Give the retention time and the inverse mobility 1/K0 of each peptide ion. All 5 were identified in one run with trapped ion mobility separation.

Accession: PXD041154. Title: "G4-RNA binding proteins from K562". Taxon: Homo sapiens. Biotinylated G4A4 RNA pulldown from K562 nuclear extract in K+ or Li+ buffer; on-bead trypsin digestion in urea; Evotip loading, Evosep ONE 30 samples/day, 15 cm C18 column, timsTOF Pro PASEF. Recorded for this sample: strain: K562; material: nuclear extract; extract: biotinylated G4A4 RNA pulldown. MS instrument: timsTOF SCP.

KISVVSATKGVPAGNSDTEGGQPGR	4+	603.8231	14.4	0.938
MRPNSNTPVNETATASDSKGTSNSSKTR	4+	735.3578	8.6	0.934
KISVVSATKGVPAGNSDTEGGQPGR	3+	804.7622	14.4	0.933
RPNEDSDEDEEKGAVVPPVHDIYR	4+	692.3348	18.3	0.922
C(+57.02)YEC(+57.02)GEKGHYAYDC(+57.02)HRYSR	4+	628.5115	11.4	0.860